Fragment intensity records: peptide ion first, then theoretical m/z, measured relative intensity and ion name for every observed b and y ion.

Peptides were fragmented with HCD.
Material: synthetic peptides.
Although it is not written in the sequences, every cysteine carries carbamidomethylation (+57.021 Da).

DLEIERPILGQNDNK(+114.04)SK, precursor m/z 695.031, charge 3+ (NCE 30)
147.11 8 y1
229.12 59 b2
234.14 13 y2
358.16 31 b3
378.70 3 b6^2
474.23 4 y7^2
476.28 8 y3
502.74 4 y8^2
590.33 13 y4
664.35 4 y11^2
705.35 14 y5
742.40 17 y12^2
747.38 4 b13^2
756.39 10 b6
806.92 51 y13^2
819.40 26 y6
863.47 89 y14^2
927.99 100 y15^2
966.53 17 b8
1004.48 17 y8
1079.61 7 b9
1117.56 6 y9
1136.63 9 b10

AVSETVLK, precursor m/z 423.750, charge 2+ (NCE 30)
147.11 8 y1
171.11 21 b2
258.14 1 b3
260.20 17 y2
359.27 5 y3
460.31 12 y4
589.36 6 y5
676.39 100 y6
775.46 4 y7

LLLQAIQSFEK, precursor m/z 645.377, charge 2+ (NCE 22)
147.11 7 y1
227.18 80 b2
276.16 6 y2
340.26 25 b3
423.22 6 y3
468.32 17 b4
475.75 9 y8^2
510.26 22 y4
532.29 100 y9^2
539.36 20 b5
588.83 10 y10^2
638.31 27 y5
652.44 12 b6
751.40 32 y6
780.50 6 b7
822.44 54 y7
867.53 2 b8
950.49 48 y8
1014.60 1 b9
1063.58 49 y9
1143.64 3 b10
1176.66 3 y10

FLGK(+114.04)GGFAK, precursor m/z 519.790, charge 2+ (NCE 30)
147.11 6 y1
218.15 4 y2
261.16 17 b2
318.18 2 b3
361.20 5 y6^2
365.22 2 y3
389.71 8 y7^2
422.24 3 y4
446.26 16 y8^2
479.26 20 y5
560.32 3 b4
674.36 1 b6
721.40 12 y6
778.42 100 y7
821.43 1 b7
891.50 14 y8

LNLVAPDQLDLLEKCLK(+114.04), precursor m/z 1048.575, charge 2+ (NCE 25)
228.13 48 b2
261.16 35 y1
341.22 88 b3
374.24 11 y2
440.29 35 b4
511.32 38 b5
534.27 14 y3
662.37 24 y4
687.38 2 y10^2
723.40 2 b7
791.41 20 y5
793.42 44 y12^2
828.93 52 y13^2
851.46 3 b8
878.47 18 y14^2
904.49 15 y6
918.50 3 b16^2
935.01 14 y15^2
964.55 5 b9
992.03 17 y16^2
1017.58 19 y7
1079.57 6 b10
1132.60 17 y8
1192.66 5 b11
1245.69 8 y9
1305.74 5 b12
1373.75 10 y10
1434.78 3 b13
1488.77 5 y11
1585.83 100 y12
1656.86 45 y13
1755.93 5 y14
1835.99 4 b16

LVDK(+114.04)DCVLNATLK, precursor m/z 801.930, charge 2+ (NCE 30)
147.11 22 y1
213.16 23 b2
260.20 21 y2
328.19 9 b3
361.24 26 y3
432.28 21 y4
546.32 38 y5
570.32 13 b4
621.81 3 b10^2
638.34 34 y10^2
659.41 47 y6
685.35 10 b5
695.85 100 y11^2
745.39 41 y12^2
758.48 18 y7
918.51 45 y8
944.45 14 b7
1033.53 92 y9
1057.53 11 b8
1171.58 4 b9
1242.61 5 b10
1275.67 13 y10
1343.66 3 b11
1390.70 38 y11
1489.77 3 y12